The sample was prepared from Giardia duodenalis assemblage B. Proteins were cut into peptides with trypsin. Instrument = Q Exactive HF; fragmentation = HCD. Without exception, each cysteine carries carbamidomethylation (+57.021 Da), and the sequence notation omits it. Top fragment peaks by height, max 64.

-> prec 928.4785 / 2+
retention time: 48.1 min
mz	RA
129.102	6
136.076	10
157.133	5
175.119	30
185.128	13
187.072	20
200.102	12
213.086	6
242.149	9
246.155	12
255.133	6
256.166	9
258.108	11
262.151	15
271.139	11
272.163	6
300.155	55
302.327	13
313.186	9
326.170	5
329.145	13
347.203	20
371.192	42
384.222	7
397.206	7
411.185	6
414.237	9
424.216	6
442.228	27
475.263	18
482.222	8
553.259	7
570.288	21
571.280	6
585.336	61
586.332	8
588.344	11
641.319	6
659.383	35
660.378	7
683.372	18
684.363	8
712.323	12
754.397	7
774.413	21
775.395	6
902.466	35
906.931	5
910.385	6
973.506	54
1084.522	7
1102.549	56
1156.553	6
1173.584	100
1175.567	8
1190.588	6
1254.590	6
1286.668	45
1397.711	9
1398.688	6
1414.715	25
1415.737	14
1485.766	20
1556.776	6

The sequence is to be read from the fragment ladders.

In neutral form, the 2+ precursor at m/z 928.4785 has a mass of 1854.942 Da.

y ladder from the C-terminus, baseline water + proton = 19.018:
y1 175.119: +156.101 = R
y2 246.155: +71.036 = A
y3 347.203: +101.048 = T
y4 475.263: +128.060 = Q
y5 588.344: +113.081 = L/I
y6 659.383: +71.039 = A
y7 774.413: +115.030 = D
y8 902.466: +128.053 = Q
y9 973.506: +71.040 = A
y10 1102.549: +129.043 = E
y11 1173.584: +71.035 = A
y12 1286.668: +113.084 = L/I
y13 1414.715: +128.047 = Q
y14 1485.766: +71.051 = A
Interval from the last y ion to the full peptide (MH+): 370.18 = a gap (residues unknown)

b ions read from the N-terminal end; the starting point is a proton (1.007):
b? 187.072: +186.065 = a mass that would fit W, or A + D, or E + G
b? 300.155: +113.083 = L/I
b? 371.192: +71.037 = A
b? 442.228: +71.036 = A
b? 570.288: +128.060 = Q
b? 683.372: +113.084 = L/I

Result: {186.065}LAAQLAEAQDALQTAR, incomplete where a mass is shown. L is written for L/I.

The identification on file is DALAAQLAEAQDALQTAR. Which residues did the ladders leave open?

The gap of 186.065 is DA, calculated 186.064.
Whole peptide: calculated 1854.944 Da, measured 1854.942.

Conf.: 99%
Peak labels:
157.133  int. AL-CO
175.119  y1
185.128  int. AL
187.072  b2
200.102  int. AQ
242.149  int. QL
246.155  y2
256.166  int. ALA
271.139  int. AAQ
272.163  a3
300.155  b3
313.186  int. AQL
329.145  int. EAQ
347.203  y3
371.192  b4
384.222  int. LAAQ
414.237  a5
424.216  b5-H2O
442.228  b5
475.263  y4
553.259  b6-NH3
570.288  b6
588.344  y5
659.383  y6
683.372  b7
774.413  y7
902.466  y8
973.506  y9
1102.549  y10
1156.553  y11-NH3
1173.584  y11
1286.668  y12
1397.711  y13-NH3
1414.715  y13
1485.766  y14